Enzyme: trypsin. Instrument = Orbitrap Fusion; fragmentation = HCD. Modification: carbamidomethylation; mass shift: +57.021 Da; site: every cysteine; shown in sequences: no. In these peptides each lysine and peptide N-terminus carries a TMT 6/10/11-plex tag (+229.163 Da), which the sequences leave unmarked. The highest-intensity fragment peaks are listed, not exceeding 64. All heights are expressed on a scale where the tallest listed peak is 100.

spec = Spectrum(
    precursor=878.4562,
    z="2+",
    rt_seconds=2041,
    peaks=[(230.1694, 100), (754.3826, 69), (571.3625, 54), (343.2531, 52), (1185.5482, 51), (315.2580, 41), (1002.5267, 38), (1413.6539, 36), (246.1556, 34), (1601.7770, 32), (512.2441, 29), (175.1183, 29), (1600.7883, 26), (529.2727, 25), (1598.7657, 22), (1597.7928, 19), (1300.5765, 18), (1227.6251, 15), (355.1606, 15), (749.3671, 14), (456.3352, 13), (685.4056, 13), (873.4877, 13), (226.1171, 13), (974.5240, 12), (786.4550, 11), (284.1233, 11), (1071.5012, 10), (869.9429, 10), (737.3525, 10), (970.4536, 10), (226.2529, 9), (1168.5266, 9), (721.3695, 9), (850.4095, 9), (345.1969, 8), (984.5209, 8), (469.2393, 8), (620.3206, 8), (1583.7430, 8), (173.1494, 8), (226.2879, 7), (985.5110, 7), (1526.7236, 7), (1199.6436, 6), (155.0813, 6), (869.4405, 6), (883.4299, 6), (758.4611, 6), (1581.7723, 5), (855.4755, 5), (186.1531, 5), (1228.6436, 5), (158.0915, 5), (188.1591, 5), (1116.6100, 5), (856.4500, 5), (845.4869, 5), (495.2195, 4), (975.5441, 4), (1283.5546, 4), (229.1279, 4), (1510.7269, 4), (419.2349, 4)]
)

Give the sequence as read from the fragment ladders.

From precursor m/z 878.4562 and charge 2+, the neutral mass comes to 1754.898 Da.

We read the y series from the C-terminus, starting from water plus a proton (19.018):
y1 175.1183: +156.1005 = R
y2 246.1556: +71.0373 = A
y 529.2727: +283.1171 = a gap, perhaps P + W
y 754.3826: +225.1099 = a gap, perhaps P + Q
y 883.4299: +129.0473 = E
y 970.4536: +87.0237 = S
y 1071.5012: +101.0476 = T
y 1185.5482: +114.0470 = N
y 1300.5765: +115.0283 = D
y 1413.6539: +113.0774 = L/I
Delta (MH+ - last y): 342.25 = L/I with the terminal +229.16

b series (read from the N-terminus; start 1.007, a proton):
b1 343.2531: +342.2458 = L/I with the terminal +229.16
b2 456.3352: +113.0821 = L/I
b3 571.3625: +115.0273 = D
b4 685.4056: +114.0431 = N
b5 786.4550: +101.0494 = T
b6 873.4877: +87.0327 = S
b7 1002.5267: +129.0390 = E
b9 1227.6251: +225.0984 = a gap, perhaps P + Q
b 1581.7723: +354.1472 = a gap, not read here
What remains between the final b ion and the whole peptide (MH+, less water)? 156.12 = R

Putting the steps together: LLDNTSE<225.0984><283.1171>AR. This is not a full sequence. Mass does not tell L from I, so L stands for either.

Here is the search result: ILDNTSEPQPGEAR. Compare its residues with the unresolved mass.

- PQ: calculated 225.111, observed 225.0984
- PGE: calculated 283.117, observed 283.1171
Whole peptide: calculated 1754.900 Da, measured 1754.898.

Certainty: 99%
Annotated peaks: 155.0813 = PG internal, 158.0915 = y1-NH3+, 175.1183 = y1+, 226.1171 = PQ internal, 229.1279 = y2-NH3+, 230.1694 = tag ion, 246.1556 = y2+, 284.1233 = PGE internal, 315.2580 = a1+, 343.2531 = b1+, 355.1606 = EPQ internal, 456.3352 = b2+, 512.2441 = y5-NH3+, 529.2727 = y5+, 571.3625 = b3+, 685.4056 = b4+, 737.3525 = y7-NH3+, 754.3826 = y7+, 758.4611 = a5+, 786.4550 = b5+, 845.4869 = a6+, 855.4755 = b6-H2O+, 856.4500 = b6-NH3+, 869.4405 = precursor-H2O++, 869.9429 = precursor-NH3++, 873.4877 = b6+, 883.4299 = y8+, 970.4536 = y9+, 984.5209 = b7-H2O+, 985.5110 = b7-NH3+, 1002.5267 = b7+, 1071.5012 = y10+, 1168.5266 = y11-NH3+, 1185.5482 = y11+, 1199.6436 = a9+, 1227.6251 = b9+, 1283.5546 = y12-NH3+, 1300.5765 = y12+, 1413.6539 = y13+, 1581.7723 = b13+